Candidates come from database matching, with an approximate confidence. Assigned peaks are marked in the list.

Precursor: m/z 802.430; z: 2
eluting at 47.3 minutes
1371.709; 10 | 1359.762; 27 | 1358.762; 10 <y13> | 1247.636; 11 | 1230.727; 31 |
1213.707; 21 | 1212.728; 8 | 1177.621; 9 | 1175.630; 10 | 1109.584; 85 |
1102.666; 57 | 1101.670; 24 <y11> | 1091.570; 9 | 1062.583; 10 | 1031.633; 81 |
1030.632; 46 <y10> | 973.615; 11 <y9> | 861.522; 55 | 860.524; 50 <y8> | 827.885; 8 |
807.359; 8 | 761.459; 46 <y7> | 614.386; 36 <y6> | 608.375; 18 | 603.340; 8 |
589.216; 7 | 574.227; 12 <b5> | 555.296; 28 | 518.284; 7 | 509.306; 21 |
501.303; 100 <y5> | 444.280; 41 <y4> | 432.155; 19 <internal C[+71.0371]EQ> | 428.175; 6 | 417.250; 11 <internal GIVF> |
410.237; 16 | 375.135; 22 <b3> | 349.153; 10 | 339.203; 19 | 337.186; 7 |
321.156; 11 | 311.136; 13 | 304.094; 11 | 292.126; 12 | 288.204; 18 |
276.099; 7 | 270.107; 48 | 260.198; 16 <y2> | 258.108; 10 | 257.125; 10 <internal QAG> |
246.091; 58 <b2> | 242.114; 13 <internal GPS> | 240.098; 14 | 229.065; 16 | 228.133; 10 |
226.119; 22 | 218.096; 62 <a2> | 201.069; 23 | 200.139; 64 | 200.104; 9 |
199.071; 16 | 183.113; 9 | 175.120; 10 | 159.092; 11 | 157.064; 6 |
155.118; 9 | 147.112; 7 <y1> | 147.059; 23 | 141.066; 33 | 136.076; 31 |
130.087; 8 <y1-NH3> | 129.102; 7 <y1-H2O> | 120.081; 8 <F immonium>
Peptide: AC[+71.0371]EQAGIVFIGPSIK (prob. 0.75)

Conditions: The study covers Legionella pneumophila subsp. pneumophila and Legionella pneumophila subsp. pneumophila str. Philadelphia 1. Conditions of this sample: strain: Philadelphia 1 (ATCC 33152); extract: StrepXT affinity purification, SDS-PAGE gel band. Protease for the digest: trypsin. Measurements were performed with Orbitrap Exploris 240 as the instrument.